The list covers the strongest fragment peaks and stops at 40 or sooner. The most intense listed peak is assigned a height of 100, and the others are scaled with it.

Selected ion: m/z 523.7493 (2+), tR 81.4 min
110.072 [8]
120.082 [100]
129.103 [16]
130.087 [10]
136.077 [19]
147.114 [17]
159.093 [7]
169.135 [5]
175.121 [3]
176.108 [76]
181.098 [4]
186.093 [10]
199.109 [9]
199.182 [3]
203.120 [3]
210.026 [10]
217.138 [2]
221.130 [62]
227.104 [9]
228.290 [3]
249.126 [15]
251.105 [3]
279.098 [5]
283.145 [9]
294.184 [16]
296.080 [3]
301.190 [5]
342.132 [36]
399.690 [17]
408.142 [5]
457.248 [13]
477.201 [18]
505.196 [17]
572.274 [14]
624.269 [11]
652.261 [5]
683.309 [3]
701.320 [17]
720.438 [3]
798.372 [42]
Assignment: FTPEDYFK - 99%
Error: +8.0 ppm
Share of listed intensity explained: 71%
Backbone bonds with an ion: 6 of 7
From protein: Luciferin 4-monooxygenase (101747041, A0A8R1WI92)
Residues: 290-297
Taxon: Bombyx mori
Measured neutral mass: 1045.484 Da
Fragment ions:
110.072 [8] = n/a
120.082 [100] = imm F
129.103 [16] = y1-H2O+
130.087 [10] = y1-NH3+
136.077 [19] = imm Y
147.114 [17] = y1+
159.093 [7] = n/a
169.135 [5] = n/a
175.121 [3] = n/a
176.108 [76] = n/a
181.098 [4] = internal TP-H2O
186.093 [10] = n/a
199.109 [9] = internal TP
199.182 [3] = n/a
203.120 [3] = n/a
210.026 [10] = n/a
217.138 [2] = n/a
221.130 [62] = a2+
227.104 [9] = internal PE
228.290 [3] = n/a
249.126 [15] = b2+
251.105 [3] = internal DY-CO
279.098 [5] = internal DY
283.145 [9] = n/a
294.184 [16] = y2+
296.080 [3] = n/a
301.190 [5] = n/a
342.132 [36] = internal PED
399.690 [17] = y6++
408.142 [5] = internal EDY
457.248 [13] = y3+
477.201 [18] = n/a
505.196 [17] = internal PEDY
572.274 [14] = y4+
624.269 [11] = n/a
652.261 [5] = n/a
683.309 [3] = y5-H2O+
701.320 [17] = y5+
720.438 [3] = n/a
798.372 [42] = y6+

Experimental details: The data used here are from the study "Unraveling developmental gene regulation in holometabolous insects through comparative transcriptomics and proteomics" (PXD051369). The sample under study is from Bombyx mori. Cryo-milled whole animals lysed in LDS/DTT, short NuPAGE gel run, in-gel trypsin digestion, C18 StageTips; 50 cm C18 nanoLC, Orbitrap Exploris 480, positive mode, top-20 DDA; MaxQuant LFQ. Proteolysis was carried out with trypsin. Instrument = Orbitrap Exploris 480; fragmentation = HCD.